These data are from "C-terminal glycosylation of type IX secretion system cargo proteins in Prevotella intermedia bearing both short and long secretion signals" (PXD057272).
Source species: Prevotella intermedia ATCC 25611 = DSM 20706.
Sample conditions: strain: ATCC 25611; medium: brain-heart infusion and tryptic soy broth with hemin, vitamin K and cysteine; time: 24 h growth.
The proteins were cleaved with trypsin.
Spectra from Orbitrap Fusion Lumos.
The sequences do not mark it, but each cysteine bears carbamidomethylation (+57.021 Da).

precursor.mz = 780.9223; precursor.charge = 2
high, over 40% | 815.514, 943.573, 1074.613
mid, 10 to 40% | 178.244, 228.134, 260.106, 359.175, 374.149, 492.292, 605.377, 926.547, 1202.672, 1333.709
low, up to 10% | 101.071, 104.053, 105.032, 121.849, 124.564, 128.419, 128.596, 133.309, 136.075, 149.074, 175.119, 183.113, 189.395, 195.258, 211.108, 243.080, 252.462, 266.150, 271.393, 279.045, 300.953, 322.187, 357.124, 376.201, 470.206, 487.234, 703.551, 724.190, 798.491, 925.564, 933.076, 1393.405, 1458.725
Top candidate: INMQMQPILGLFR 99%
Precursor mass error: -1.0 ppm
Intensity explained: 77%
Bond coverage: 9 of 12
Measured neutral mass: 1559.830 Da
Order not shown by the fragments: I1-N2, P7-I8, G10-L11
Peaks accounted for:
mz,ion
101.071,Q immonium
104.053,M immonium
175.119,y1
211.108,b2-NH3
228.134,b2
260.106,int. MQ
322.187,y2
359.175,b3
374.149,int. NMQ
470.206,b4-NH3
487.234,b4
492.292,y4
605.377,y5
798.491,y7-NH3
815.514,y7
926.547,y8-NH3
943.573,y8
1074.613,y9
1202.672,y10
1333.709,y11